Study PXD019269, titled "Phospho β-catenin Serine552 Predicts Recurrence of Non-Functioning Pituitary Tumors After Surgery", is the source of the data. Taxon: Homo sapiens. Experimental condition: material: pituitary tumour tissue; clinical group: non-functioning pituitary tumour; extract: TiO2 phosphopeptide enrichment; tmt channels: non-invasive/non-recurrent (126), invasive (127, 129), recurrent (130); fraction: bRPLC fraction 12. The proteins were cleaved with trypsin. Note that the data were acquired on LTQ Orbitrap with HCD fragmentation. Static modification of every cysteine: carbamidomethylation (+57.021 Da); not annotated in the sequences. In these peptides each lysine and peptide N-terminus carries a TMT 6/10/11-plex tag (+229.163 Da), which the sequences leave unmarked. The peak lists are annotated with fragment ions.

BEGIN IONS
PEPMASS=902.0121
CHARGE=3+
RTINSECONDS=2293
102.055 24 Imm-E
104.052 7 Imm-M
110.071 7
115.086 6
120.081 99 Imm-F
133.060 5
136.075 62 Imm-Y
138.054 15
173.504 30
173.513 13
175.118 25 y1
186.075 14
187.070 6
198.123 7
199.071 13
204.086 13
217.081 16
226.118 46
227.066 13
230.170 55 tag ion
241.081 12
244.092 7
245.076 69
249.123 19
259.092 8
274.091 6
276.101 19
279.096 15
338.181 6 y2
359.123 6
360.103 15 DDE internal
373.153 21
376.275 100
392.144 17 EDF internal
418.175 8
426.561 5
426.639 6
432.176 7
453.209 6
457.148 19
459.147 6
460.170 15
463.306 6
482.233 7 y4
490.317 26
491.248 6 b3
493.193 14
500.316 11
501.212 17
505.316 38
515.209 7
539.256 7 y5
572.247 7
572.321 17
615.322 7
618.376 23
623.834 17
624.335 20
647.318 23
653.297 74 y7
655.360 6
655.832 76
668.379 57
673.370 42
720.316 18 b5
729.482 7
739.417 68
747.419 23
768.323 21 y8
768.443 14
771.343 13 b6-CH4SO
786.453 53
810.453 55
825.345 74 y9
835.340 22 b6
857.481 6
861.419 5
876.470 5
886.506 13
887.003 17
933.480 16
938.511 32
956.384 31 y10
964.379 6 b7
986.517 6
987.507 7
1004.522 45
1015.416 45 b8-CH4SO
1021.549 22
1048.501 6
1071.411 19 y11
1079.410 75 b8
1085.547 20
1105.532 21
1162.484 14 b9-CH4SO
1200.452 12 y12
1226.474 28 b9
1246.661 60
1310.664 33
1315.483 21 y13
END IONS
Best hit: GGM(ox)NDDEDFYDEDMGDGGGGSYR
Certainty: 0.99
Monoisotopic mass: 2703.0176 Da; Mass error: -1.2 ppm; Explained intensity: 35%; Bonds covered: 17 of 22; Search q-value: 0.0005; Protein: Zinc finger CCCH domain-containing protein 4 (ZC3H4, Q9UPT8); Organism: Homo sapiens; Precursor neutral mass: 2703.014 Da